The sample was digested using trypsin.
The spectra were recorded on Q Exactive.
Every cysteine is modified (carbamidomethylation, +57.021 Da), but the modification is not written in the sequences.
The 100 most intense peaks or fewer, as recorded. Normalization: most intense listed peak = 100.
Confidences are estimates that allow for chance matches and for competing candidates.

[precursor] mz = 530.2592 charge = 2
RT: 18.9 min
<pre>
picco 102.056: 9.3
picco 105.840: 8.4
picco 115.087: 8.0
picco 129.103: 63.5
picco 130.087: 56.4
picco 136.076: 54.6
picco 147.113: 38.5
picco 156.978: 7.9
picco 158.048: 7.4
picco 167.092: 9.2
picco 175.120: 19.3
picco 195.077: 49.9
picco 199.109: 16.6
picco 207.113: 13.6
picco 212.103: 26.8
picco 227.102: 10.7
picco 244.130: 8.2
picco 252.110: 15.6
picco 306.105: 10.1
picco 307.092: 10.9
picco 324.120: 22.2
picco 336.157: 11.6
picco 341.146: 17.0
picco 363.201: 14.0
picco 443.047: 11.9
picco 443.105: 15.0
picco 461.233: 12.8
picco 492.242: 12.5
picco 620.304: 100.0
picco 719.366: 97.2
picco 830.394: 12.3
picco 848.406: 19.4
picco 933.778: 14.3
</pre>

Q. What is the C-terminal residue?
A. Arginine, symbol R.

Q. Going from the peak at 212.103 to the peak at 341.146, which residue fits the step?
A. The spacing of 129.043 matches glutamate (E), whose residue mass is 129.043.

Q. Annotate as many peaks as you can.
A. 175.120 y1 +R | 363.201 y3 +TS | 492.242 y4 +E | 620.304 y6 +GA | 719.366 y7 +V | 848.406 y8 +E | 212.103 b2 +NP | 341.146 b3 +E | 830.394 y8-18 | 195.077 b2-17 | 324.120 b3-17 | 199.109 int(PE-28) | 227.102 int(PE) | 102.056 imm. E

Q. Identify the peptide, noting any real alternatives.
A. NPEVGAETSR
Chance of being right: 0.99
Close rivals: n/a

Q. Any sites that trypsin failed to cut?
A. None.